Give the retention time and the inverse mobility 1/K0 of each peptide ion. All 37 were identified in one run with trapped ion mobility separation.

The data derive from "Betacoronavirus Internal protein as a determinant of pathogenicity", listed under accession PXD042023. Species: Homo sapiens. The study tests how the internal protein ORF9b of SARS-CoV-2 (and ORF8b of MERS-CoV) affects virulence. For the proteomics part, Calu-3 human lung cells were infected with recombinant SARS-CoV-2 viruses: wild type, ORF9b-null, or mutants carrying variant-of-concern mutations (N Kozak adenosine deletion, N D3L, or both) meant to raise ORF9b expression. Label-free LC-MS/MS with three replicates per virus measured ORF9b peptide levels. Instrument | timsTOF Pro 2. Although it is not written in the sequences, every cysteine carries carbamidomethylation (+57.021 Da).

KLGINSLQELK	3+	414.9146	29.2	0.750
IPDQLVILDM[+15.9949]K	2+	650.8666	39.9	0.973
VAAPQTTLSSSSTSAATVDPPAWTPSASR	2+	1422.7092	38.9	1.375
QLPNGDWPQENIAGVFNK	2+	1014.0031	44.2	1.210
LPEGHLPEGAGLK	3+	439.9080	25.0	0.723
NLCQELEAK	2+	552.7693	23.5	0.910
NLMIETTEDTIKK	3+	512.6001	28.4	0.812
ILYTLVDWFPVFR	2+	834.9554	57.5	1.081
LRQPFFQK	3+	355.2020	20.5	0.719
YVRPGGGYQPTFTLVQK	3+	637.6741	33.0	0.879
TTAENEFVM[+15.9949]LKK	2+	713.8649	22.7	0.994
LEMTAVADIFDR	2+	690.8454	47.1	0.992
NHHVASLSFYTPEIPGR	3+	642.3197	34.0	0.895
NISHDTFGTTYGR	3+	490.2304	19.9	0.784
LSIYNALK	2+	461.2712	33.4	0.830
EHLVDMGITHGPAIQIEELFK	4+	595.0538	47.3	0.891
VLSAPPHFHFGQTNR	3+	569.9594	26.4	0.841
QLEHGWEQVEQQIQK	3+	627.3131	31.9	0.892
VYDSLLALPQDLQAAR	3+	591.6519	47.2	0.902
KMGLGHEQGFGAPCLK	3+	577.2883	24.8	0.834
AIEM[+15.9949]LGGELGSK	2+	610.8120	27.1	0.914
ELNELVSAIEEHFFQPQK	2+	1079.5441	53.0	1.316
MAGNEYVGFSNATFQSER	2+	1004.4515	36.8	1.156
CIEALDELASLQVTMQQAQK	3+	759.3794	50.2	1.060
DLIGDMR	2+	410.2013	29.7	0.792
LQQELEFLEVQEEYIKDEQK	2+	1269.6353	44.4	1.377
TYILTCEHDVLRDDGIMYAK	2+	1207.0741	38.5	1.271
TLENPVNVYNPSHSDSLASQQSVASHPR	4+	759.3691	30.7	1.017
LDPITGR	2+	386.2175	19.2	0.733
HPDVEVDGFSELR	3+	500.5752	33.0	0.814
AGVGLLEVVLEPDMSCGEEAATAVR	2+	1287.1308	52.0	1.360
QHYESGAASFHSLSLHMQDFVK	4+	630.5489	36.9	0.928
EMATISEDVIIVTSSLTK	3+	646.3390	53.0	0.920
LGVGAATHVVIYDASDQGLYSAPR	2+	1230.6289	39.7	1.341
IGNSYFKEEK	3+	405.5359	15.9	0.755
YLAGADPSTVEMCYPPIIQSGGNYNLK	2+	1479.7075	46.5	1.451
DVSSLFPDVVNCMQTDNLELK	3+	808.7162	52.5	0.979